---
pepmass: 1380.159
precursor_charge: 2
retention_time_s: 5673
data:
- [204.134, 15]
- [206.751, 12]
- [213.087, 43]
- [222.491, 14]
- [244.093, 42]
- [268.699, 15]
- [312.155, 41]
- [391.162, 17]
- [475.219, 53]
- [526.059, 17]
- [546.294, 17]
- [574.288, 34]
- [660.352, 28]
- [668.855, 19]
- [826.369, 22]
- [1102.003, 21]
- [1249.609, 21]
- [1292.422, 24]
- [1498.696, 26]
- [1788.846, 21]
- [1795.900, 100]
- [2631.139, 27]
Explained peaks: y2 at 204.13 | y6 at 660.35 | y13 at 1498.70 | y16 at 1795.90 | b2 at 244.09 | b3 at 391.16 | y22-H2O 2+ at 1249.61 | int(PDV) at 312.16 | int(PDVY) at 475.22 | int(PDVYV) at 574.29
Candidate: DQFPDVYVPTVFENYVADIEVDGK (very likely, 90%)
Mods: none | Chemical formula: C127H183N27O42 | Monoisotopic mass: 2758.3014 Da | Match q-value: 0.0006

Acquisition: Proteolysis: trypsin. Fragmentation | HCD.